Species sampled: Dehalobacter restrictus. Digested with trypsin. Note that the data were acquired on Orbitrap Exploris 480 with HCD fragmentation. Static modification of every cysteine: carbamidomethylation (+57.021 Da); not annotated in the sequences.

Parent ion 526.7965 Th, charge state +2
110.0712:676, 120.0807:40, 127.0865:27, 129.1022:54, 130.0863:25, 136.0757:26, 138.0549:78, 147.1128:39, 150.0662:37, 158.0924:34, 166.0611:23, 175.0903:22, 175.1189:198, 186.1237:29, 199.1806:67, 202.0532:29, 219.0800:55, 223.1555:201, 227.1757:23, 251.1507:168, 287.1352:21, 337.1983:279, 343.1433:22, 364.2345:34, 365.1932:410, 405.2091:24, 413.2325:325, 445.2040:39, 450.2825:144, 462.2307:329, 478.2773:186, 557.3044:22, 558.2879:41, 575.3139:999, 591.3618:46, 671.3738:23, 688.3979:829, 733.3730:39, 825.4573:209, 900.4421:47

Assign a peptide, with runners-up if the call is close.
GGLHIIGTER, near certain

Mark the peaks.
imm H at 110.07, y1-NH3 at 158.09, y1 at 175.12, int. II-CO at 199.18, int. LH-CO at 223.16, int. II at 227.18, int. LH at 251.15, y2-NH3 at 287.14, a4 at 337.20, int. LHI at 364.23, b4 at 365.19, y3 at 405.21, y7++ at 413.23, y4-NH3 at 445.20, a5 at 450.28, y4 at 462.23, b5 at 478.28, y5-H2O at 557.30, y5-NH3 at 558.29, y5 at 575.31, b6 at 591.36, y6-NH3 at 671.37, y6 at 688.40, y7 at 825.46

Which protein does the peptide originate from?
Protein translocase subunit SecA (secA, A0A857DLM9), residues 502 to 511.

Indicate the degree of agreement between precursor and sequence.
The calculated m/z comes out at 526.7960, for an error of +1.0 ppm.